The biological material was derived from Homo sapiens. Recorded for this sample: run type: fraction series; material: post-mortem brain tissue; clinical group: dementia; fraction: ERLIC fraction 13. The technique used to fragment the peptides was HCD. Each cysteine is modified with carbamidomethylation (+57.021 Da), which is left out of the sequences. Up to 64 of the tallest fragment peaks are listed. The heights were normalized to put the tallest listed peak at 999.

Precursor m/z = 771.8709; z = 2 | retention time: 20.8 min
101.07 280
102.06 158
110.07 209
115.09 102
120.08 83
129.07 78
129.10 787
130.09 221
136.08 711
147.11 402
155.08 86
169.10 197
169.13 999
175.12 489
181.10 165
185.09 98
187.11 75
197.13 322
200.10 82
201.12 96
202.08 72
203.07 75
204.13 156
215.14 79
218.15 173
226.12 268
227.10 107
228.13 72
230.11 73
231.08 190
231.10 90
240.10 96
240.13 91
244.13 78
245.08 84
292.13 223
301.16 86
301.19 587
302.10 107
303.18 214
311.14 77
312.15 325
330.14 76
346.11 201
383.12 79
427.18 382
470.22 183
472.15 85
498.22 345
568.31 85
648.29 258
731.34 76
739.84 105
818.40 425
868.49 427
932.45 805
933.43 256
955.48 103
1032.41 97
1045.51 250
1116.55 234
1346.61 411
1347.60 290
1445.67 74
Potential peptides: {"PVDDAINGLSEEQR": "99%"}
Calculated mass: 1541.7322 Da; Precursor error: -3.2 ppm; Share of listed intensity explained: 42%; Taxon: Homo sapiens; Residues whose order the peaks leave open: G8-L9, S10-E12
Annotation: y1 +R (175.12); y2 +Q (303.18); y5 +SEE (648.29); y7 +GL (818.40); y8 +N (932.45); y10 +AI (1116.55); y12 +DD (1346.61); y13 +V (1445.67); b2 +PV (197.13); b3 +D (312.15); b4 +D (427.18); b5 +A (498.22); a2 (169.13); a5 (470.22); internal-DDA (302.10); immonium Q (101.07); immonium E (102.06)